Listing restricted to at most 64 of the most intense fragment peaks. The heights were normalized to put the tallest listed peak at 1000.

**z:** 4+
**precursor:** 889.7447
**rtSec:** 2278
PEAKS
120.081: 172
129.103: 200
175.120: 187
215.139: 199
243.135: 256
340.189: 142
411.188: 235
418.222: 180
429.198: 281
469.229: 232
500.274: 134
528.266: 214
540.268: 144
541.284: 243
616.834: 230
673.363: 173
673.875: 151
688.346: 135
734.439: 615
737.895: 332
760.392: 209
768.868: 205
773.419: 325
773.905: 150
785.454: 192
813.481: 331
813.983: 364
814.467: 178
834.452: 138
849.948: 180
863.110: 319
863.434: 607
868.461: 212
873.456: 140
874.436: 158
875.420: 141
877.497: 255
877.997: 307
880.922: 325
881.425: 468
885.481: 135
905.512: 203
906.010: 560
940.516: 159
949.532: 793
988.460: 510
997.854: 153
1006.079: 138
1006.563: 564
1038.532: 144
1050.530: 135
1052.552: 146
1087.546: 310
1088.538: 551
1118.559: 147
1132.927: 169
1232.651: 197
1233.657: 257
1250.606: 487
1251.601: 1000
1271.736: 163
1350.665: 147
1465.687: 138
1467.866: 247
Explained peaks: 175.120 -> y1; 340.189 -> int PEL; 469.229 -> int PELE; 540.268 -> int PELEA; 616.834 -> b11++; 673.363 -> b12++; 734.439 -> y15++; 737.895 -> b13++; 773.419 -> b14++; 813.481 -> y17++; 813.983 -> y17++ iso1; 873.456 -> b16++; 877.497 -> y19++; 877.997 -> y19++ iso1; 885.481 -> p-NH3++++; 905.512 -> b8; 906.010 -> y20++; 940.516 -> y21-H2O++; 949.532 -> y21++; 1006.079 -> y22++; 1006.563 -> b9; 1232.651 -> b11; 1233.657 -> b11 iso1; 1271.736 -> y13; 1467.866 -> y15
Shortlist:
- LIAEVHEITPELEALSGGAGTPVGTGGIVTKLQAAR [90%]
Modified residues: none
Chemical formula: C156H263N43O51
Bond coverage: 13 of 35
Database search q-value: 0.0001
Observed mass: 3554.950 Da

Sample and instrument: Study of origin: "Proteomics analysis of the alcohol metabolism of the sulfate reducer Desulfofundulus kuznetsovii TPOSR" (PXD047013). Organism of origin: Desulfofundulus sp. TPOSR. Proteolysis was carried out with trypsin. MS instrument: Orbitrap Exploris 480 | fragmentation: HCD.